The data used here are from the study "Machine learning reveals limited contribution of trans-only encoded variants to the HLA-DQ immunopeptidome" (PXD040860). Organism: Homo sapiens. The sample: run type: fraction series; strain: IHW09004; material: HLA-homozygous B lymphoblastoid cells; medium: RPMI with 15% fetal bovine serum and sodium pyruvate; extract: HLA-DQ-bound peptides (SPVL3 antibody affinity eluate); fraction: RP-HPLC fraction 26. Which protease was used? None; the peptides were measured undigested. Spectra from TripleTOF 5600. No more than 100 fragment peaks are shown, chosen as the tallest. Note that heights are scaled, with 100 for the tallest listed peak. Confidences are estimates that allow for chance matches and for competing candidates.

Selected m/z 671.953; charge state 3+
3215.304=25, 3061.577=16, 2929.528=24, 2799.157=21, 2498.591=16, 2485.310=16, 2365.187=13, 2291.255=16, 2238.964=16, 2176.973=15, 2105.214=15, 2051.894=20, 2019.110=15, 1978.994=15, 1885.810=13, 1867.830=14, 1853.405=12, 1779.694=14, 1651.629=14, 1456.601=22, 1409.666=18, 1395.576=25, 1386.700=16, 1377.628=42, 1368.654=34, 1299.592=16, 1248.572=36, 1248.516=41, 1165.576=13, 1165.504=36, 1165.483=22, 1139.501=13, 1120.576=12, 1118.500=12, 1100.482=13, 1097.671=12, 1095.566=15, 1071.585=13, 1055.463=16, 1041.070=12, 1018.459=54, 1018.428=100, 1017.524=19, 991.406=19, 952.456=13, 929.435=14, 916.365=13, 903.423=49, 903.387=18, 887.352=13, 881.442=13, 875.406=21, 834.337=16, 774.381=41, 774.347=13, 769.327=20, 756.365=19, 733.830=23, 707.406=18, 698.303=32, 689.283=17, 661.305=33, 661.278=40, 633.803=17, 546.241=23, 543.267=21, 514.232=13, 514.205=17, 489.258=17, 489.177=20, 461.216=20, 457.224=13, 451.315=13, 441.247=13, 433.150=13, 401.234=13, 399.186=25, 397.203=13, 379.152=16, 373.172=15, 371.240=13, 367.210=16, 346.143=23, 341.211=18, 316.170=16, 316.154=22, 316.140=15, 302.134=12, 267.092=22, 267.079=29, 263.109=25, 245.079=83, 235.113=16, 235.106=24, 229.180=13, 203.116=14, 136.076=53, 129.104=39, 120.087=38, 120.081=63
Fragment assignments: imm. F 120.08 | y2-H2O 245.08 | internal-TEA 302.13 | internal-TEAA 373.17 | internal-PTEA 399.19 | b4-H2O 457.22 | internal-PTEAD 514.21 | b5 546.24 | b6 661.28 | b7-H2O 756.37 | b7 774.38 | a8 875.41 | b8 903.42 | b9 1018.43 | b10 1165.50 | b11-H2O 1248.52 | b12-H2O 1377.63 | b12 1395.58
First choice: FPTEADLEDFTEAAVDED
P(correct): 0.90
Competing matches: none in contention
Modified residues: none | Explained intensity: 30% | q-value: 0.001 | Protein match: Amyloid beta precursor like protein 2 (APLP2, Q06481) | Residues whose order the peaks leave open: F1-A5, T11-E12, A13-D18